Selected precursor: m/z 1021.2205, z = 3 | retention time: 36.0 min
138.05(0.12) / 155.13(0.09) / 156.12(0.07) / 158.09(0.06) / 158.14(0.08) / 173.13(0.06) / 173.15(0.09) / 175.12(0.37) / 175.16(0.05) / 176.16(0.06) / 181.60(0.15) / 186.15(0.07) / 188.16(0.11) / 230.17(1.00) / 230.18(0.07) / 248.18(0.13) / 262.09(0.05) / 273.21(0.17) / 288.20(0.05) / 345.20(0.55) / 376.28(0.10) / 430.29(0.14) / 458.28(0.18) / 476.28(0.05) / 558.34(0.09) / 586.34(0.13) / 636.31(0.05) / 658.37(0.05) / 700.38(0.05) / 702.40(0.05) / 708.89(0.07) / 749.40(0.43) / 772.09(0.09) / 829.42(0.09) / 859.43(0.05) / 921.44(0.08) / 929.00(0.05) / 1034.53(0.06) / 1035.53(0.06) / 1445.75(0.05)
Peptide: [TMT6plex]-DLQGGEK[TMT6plex]EEPEK[TMT6plex]LGDIC[Carbamidomethyl]TSLR (0.99)
Error: +0.9 ppm
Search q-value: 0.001
Source protein: Synaptotagmin-2 (Syt2, P29101)
Residues: 262-282
Neutral mass: 3060.640 Da
Residues the ladder does not order: K7-E8, E9-K12, G14-D15, T18-S19
Annotation: 175.12 [y1], 288.20 [y2], 476.28 [y4], 636.31 [y5], 749.40 [y6], 921.44 [y8], 1034.53 [y9], 345.20 [b1], 458.28 [b2], 586.34 [b3], 700.38 [b5], 829.42 [b6], 658.37 [b8^2], 158.09 [y1-NH3], 430.29 [a2], 558.34 [a3], 262.09 [C[Carbamidomethyl]T internal], 230.17 [intact tag], 1035.53 [y9 13C]

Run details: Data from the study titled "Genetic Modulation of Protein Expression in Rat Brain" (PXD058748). Organism of origin: Rattus norvegicus. The sample: material: whole brain. For digestion, trypsin was used. The peptide ions were fragmented by HCD; the mass spectrometer was Orbitrap Fusion.